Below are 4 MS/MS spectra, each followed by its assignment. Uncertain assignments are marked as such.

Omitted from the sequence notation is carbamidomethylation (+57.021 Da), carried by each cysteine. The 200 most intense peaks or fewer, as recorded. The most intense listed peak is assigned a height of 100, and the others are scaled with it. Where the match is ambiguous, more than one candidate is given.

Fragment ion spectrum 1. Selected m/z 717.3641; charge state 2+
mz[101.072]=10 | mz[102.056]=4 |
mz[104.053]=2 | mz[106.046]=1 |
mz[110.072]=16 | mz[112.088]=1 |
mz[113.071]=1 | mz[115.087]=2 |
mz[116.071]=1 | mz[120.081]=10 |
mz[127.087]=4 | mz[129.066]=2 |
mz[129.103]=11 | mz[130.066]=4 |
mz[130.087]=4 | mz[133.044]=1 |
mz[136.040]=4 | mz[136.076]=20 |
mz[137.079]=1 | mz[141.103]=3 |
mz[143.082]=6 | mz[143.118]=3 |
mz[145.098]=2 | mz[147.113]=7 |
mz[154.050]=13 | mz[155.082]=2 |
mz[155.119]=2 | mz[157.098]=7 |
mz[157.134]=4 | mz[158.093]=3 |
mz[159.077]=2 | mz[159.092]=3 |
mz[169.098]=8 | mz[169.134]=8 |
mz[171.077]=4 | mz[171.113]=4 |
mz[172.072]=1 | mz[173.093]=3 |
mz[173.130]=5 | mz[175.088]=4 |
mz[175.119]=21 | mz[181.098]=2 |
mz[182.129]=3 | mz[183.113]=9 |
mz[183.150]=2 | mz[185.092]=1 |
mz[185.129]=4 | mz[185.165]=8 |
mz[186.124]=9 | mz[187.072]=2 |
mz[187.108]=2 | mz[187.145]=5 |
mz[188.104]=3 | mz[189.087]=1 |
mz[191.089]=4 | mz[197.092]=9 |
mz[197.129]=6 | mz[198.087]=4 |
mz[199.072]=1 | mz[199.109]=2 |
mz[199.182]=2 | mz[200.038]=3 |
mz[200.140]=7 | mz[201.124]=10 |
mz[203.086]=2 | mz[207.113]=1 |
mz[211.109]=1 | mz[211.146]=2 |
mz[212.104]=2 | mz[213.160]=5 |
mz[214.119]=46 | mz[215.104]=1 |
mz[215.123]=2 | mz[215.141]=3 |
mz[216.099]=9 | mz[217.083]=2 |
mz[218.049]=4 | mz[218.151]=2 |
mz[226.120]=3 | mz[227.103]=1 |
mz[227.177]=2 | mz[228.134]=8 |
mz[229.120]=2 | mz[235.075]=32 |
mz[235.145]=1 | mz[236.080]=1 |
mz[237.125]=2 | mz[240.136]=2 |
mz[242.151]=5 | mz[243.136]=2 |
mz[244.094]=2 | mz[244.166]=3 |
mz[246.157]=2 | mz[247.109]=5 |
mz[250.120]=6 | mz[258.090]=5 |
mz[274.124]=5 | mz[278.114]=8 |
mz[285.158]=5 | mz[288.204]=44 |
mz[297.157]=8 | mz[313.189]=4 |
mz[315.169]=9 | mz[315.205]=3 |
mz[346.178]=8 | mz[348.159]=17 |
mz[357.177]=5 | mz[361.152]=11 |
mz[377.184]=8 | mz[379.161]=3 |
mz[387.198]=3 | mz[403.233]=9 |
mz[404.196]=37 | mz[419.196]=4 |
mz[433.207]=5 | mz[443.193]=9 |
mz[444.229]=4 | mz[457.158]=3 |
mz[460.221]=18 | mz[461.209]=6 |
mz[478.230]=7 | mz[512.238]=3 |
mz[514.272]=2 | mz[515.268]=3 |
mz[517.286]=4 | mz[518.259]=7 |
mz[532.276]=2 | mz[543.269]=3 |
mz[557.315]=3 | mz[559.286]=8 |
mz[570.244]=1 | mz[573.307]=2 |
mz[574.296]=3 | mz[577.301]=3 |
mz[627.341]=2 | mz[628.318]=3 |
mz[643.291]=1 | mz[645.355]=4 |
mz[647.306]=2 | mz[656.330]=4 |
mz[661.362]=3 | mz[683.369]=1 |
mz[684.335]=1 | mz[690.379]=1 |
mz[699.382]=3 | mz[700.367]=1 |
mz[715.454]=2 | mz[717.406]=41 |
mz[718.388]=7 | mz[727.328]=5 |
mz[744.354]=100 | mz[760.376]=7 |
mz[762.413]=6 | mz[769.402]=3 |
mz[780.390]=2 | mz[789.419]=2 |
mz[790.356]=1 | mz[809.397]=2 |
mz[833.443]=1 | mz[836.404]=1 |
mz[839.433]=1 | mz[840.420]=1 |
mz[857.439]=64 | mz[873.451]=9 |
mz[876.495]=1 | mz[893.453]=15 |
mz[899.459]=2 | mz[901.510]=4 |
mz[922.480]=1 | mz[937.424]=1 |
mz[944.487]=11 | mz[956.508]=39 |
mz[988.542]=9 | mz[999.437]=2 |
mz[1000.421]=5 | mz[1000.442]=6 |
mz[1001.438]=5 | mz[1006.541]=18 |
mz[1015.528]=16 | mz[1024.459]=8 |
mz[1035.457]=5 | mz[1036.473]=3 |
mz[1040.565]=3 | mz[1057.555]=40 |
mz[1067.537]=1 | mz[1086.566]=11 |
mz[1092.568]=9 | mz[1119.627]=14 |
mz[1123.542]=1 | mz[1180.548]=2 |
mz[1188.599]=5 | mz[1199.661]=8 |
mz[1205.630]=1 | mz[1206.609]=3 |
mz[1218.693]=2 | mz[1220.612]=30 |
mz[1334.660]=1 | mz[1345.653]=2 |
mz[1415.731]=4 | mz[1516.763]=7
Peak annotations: 175.119 (y1 +R), 288.204 (y2 +L), 403.233 (y3 +D), 518.259 (y4 +D), 647.306 (y5 +E), 744.354 (y6 +P), 857.439 (y7 +L), 956.508 (y8 +V), 1057.555 (y9 +T), 1220.612 (y10 +Y), 1334.660 (y11 +N), 214.119 (b2 +VN), 377.184 (b3 +Y), 478.230 (b4 +T), 577.301 (b5 +V), 690.379 (b6 +L), 158.093 (y1-NH3), 727.328 (y6-NH3), 839.433 (y7-H2O), 197.092 (b2-NH3), 460.221 (b4-H2O), 461.209 (b4-NH3), 559.286 (b5-H2O), 899.459 (b8-NH3), 186.124 (a2), 173.130 (internal TV-CO), 183.113 (internal TV-H2O), 183.150 (internal LP-CO), 185.165 (internal VL-CO), 199.109 (internal PE-CO), 201.124 (internal TV), 211.146 (internal LP), 213.160 (internal VL), 227.103 (internal PE), 229.120 (internal DL), 250.120 (internal NY-CO), 278.114 (internal NY), 361.152 (internal NYT-H2O), 379.161 (internal NYT), 457.158 (internal PEDD), 570.244 (internal PEDDL), 102.056 (imm E), 112.088 (imm R-NH3), 136.076 (imm Y), 137.079 (imm Y iso1), 215.123 (b2 iso1)
What it could be:
1. VNYTVLPEDDLR (secure, 98%)
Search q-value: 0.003; Protein: Maltose ABC transporter periplasmic protein (SRIMR7_38225, A0ABY3ZE16); Residues the ladder does not order: none

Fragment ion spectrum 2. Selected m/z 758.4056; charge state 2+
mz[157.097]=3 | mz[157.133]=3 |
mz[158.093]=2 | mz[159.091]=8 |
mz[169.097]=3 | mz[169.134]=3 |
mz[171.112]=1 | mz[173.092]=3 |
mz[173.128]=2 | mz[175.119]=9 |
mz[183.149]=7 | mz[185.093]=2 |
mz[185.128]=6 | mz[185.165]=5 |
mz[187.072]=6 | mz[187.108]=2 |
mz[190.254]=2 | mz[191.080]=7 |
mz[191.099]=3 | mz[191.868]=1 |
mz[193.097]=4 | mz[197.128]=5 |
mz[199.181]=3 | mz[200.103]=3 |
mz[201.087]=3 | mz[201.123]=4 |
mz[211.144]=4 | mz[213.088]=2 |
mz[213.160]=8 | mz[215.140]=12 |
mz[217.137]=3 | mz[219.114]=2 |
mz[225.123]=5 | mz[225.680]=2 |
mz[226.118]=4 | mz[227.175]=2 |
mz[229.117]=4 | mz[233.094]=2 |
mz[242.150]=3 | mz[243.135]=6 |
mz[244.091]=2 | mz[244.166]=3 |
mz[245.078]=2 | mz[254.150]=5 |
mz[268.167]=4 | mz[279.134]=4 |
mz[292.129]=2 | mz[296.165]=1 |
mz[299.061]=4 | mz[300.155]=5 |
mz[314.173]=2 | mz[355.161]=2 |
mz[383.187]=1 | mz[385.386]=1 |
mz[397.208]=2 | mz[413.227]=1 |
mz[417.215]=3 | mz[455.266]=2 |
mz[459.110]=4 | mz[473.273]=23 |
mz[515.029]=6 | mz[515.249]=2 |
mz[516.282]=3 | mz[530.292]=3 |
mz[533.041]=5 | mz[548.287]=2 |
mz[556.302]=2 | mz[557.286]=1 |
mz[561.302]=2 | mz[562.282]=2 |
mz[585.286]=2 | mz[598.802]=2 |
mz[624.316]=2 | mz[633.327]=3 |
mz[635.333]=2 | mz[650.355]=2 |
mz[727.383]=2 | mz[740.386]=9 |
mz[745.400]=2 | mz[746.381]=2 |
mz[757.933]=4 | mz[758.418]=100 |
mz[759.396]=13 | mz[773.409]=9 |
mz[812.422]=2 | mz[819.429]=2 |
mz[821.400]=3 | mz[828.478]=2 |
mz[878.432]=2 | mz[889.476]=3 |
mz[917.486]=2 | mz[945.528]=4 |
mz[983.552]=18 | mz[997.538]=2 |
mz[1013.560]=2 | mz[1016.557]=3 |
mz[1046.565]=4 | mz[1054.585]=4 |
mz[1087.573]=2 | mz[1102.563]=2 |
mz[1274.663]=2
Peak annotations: nothing assigned
What it could be: unidentified

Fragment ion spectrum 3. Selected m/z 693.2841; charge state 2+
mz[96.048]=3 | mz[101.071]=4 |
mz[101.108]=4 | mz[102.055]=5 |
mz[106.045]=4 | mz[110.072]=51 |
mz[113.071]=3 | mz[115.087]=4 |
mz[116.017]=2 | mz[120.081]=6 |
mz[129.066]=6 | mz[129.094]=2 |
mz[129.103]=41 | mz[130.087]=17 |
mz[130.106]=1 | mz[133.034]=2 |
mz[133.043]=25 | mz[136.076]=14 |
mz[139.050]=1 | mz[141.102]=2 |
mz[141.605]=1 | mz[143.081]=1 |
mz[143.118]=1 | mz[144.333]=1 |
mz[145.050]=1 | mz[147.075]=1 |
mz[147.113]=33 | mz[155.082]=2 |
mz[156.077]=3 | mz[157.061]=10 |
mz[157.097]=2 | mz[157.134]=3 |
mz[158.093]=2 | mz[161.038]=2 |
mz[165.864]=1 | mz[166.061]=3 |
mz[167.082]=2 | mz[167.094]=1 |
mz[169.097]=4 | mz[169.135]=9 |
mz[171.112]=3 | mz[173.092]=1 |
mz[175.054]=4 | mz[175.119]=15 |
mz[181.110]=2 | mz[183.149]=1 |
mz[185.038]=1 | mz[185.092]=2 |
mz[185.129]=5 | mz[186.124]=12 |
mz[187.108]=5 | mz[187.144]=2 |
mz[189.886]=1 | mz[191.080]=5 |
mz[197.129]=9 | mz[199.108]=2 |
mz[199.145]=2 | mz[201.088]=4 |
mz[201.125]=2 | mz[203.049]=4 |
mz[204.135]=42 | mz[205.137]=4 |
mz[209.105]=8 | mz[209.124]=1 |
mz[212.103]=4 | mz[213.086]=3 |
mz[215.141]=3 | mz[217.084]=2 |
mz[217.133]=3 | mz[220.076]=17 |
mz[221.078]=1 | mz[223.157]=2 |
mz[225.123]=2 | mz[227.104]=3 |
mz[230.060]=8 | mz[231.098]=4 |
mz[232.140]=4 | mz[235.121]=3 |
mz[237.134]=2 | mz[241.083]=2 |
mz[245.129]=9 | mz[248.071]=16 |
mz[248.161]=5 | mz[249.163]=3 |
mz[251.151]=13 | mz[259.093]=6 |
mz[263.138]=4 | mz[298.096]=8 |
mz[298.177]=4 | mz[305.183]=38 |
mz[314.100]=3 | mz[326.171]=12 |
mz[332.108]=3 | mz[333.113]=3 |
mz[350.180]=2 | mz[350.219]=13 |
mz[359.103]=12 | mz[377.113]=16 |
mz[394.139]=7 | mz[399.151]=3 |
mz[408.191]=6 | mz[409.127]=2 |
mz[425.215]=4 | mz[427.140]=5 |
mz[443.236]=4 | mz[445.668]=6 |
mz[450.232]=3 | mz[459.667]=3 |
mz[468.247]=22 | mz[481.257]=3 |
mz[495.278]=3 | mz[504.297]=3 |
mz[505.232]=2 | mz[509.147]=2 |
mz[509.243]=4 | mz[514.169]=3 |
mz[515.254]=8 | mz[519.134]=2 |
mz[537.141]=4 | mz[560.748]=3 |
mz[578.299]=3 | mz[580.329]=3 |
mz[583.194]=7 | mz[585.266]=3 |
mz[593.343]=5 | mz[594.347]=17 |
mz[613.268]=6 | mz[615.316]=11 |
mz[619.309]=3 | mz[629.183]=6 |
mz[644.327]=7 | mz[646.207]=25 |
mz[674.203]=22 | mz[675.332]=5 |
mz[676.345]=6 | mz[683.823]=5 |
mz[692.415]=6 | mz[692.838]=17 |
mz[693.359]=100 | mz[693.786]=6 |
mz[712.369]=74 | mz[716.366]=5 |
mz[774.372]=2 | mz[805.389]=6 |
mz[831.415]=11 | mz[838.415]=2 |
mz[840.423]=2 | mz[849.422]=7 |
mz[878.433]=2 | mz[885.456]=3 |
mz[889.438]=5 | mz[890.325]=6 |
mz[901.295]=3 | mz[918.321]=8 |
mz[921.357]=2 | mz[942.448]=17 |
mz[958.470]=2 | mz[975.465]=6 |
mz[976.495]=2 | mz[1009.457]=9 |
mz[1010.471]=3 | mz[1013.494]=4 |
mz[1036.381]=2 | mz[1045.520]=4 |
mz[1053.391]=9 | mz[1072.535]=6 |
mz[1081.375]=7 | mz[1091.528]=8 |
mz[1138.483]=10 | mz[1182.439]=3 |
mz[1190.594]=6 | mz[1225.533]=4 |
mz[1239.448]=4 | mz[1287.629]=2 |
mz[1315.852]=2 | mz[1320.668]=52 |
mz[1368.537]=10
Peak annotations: nothing assigned
What it could be: no confident match

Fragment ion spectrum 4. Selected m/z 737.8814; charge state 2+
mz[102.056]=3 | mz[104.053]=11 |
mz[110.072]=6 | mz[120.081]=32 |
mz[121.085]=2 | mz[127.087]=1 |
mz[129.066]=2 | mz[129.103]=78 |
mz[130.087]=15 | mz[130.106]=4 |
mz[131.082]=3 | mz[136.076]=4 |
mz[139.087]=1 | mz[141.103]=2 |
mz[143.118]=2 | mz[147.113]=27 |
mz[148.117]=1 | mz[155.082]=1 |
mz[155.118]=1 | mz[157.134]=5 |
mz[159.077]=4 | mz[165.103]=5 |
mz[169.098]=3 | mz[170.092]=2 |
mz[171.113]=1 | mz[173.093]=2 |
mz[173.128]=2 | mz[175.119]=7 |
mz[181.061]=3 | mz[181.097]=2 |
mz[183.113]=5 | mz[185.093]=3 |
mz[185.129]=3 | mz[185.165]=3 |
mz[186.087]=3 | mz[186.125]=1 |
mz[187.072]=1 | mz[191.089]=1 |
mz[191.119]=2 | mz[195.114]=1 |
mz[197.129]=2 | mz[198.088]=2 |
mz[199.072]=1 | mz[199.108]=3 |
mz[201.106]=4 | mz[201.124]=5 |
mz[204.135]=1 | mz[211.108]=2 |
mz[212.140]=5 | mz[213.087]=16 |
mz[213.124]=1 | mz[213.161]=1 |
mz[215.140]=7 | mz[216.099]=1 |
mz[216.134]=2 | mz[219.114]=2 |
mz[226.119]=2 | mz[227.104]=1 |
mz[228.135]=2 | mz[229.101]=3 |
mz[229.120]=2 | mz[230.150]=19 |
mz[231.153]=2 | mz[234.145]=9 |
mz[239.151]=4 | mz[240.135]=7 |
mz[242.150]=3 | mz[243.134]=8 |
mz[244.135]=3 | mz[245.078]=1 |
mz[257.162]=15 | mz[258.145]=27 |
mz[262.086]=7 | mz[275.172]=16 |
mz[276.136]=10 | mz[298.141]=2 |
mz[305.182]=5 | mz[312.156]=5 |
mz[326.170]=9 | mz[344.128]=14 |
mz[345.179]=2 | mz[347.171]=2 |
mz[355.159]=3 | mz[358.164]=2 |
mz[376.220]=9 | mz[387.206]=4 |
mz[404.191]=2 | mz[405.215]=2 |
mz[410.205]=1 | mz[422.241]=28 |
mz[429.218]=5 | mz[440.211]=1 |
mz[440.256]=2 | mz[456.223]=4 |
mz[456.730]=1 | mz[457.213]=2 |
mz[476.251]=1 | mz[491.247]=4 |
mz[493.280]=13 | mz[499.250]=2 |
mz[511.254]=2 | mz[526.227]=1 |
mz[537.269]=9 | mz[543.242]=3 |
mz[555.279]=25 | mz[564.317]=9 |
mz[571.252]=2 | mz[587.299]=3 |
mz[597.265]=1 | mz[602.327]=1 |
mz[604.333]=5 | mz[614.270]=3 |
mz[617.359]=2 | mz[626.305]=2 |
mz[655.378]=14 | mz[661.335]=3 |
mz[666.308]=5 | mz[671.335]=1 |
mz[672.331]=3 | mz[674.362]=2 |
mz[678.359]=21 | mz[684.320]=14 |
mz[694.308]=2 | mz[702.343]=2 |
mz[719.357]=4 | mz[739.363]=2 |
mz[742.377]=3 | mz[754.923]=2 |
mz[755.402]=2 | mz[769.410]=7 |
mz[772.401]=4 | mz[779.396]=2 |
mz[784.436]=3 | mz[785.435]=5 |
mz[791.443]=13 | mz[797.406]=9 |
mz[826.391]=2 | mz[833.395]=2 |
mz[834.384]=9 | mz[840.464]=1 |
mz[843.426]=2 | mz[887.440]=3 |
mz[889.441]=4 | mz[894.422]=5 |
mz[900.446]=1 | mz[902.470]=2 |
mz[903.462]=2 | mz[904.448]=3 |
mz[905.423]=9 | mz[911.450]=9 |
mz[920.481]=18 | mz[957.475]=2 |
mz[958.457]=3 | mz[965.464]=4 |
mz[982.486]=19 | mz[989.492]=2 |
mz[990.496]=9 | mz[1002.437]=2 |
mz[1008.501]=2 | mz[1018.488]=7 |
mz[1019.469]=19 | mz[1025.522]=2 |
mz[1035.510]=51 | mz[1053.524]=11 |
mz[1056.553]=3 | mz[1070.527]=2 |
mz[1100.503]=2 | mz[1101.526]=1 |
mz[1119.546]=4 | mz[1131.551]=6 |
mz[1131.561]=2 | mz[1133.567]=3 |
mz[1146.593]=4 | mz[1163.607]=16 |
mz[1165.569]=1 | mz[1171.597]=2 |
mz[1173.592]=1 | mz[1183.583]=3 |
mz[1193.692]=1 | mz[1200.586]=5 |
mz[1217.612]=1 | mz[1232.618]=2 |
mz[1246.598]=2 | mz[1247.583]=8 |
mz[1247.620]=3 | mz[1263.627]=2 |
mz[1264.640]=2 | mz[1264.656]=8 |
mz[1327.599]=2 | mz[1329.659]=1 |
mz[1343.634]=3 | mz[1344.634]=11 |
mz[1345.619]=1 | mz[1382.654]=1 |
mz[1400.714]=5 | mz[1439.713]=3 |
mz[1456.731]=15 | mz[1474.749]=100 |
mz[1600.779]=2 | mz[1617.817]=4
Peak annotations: nothing assigned
What it could be: unknown

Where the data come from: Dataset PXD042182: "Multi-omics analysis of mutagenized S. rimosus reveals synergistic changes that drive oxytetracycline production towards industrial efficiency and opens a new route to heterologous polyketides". The sample originates from Streptomyces rimosus subsp. rimosus. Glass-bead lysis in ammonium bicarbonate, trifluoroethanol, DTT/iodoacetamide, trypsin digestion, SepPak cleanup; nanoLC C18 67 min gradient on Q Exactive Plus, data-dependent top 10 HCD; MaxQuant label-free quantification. Proteolysis: trypsin. Peaks come from MaxQuant's processed lists, in which most multiply charged fragments are given as 1+.